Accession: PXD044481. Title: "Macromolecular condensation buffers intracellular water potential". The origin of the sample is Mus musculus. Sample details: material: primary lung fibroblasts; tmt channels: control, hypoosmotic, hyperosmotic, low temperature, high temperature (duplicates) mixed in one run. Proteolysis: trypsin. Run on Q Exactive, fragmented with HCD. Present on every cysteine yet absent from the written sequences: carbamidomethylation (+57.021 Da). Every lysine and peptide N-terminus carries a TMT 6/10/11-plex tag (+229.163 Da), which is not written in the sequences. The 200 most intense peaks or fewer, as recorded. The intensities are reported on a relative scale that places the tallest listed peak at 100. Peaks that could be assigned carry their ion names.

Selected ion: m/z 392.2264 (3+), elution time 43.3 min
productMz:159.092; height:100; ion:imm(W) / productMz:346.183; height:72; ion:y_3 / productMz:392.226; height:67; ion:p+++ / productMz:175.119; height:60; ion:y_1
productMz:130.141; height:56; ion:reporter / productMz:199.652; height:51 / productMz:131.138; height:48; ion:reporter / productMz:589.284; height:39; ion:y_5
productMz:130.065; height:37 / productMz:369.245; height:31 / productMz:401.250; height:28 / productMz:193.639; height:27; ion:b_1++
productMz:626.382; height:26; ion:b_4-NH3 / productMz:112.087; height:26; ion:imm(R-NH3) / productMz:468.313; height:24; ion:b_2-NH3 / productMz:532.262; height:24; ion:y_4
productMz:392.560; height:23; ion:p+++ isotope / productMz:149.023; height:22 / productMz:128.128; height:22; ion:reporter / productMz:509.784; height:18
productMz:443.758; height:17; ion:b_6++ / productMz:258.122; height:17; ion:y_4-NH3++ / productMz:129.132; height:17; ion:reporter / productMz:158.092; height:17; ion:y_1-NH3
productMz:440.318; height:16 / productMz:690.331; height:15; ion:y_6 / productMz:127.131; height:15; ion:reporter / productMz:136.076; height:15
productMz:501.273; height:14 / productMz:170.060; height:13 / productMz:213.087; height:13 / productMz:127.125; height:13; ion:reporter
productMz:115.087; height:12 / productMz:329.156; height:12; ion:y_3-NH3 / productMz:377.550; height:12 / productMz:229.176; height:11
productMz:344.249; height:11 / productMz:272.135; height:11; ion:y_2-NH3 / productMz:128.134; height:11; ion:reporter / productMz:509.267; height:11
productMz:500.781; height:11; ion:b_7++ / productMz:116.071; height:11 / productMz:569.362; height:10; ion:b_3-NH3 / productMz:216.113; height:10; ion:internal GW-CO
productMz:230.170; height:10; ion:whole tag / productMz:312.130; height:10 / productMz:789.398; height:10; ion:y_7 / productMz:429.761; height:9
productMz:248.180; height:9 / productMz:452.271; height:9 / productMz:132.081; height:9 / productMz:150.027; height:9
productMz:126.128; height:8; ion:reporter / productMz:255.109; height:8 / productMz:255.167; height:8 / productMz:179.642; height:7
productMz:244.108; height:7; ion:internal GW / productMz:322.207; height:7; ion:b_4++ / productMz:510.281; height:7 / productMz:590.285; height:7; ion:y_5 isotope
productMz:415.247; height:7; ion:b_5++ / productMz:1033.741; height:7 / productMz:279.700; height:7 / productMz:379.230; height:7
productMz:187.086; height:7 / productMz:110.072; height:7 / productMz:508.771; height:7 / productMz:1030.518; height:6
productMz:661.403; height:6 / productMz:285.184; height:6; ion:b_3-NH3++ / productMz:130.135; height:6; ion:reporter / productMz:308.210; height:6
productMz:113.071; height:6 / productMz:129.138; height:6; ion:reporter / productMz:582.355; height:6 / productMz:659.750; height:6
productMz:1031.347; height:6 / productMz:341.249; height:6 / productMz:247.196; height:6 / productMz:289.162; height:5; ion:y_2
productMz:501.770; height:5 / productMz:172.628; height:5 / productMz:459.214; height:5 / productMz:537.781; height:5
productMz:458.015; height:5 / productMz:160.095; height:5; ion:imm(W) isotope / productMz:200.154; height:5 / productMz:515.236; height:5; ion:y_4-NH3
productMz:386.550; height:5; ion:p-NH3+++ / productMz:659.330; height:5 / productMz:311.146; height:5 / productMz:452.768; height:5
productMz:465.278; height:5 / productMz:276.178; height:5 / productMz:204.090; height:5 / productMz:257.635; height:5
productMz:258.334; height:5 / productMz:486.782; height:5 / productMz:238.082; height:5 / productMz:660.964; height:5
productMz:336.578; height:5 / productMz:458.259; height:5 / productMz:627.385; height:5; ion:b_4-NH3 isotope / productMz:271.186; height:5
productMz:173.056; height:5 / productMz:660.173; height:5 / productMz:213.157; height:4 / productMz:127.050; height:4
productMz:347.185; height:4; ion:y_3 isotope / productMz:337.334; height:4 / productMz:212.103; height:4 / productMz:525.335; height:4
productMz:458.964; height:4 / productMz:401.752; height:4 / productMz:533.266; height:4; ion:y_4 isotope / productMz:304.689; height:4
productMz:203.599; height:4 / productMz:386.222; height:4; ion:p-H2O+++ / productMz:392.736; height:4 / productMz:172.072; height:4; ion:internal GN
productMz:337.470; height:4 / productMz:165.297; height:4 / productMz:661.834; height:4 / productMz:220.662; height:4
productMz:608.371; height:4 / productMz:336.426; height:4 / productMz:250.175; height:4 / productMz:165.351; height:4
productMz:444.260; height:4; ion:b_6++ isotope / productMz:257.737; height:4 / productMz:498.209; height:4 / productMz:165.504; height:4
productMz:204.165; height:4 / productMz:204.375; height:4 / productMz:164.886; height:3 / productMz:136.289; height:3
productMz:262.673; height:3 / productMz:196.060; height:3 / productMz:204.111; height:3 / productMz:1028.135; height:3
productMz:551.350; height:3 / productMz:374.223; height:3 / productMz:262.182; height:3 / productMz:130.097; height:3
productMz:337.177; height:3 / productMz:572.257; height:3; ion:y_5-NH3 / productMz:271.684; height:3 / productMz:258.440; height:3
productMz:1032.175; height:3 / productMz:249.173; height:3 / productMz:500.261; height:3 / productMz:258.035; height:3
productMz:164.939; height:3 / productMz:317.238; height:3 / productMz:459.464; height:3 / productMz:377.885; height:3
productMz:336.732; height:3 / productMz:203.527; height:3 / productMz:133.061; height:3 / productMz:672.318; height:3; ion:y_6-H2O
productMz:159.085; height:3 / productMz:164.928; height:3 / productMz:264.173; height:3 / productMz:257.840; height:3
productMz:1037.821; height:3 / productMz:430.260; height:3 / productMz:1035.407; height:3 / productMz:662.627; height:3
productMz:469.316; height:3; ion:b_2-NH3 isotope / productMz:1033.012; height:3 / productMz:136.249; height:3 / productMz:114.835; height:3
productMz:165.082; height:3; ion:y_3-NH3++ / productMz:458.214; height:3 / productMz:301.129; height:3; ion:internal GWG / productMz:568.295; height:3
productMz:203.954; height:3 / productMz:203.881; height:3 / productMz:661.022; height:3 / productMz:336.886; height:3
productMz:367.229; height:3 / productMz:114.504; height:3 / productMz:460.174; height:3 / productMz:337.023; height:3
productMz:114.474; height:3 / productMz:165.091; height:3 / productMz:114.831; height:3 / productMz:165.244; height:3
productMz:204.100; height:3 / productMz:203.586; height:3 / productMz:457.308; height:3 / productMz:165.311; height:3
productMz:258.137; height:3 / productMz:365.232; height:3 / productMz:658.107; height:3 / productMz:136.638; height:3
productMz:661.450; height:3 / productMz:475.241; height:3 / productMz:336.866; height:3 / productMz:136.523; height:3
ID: RVTGWGNR
Reliability: 99%
Close rivals: none found
Precursor mass error: +0.3 ppm; Matched intensity: 51%; Bond coverage: 7 of 7; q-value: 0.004; Source protein: Prothrombin (F2, P00735); Taxon: Bos taurus; Observed mass: 1173.657 Da; Termini: one end was not made by the enzyme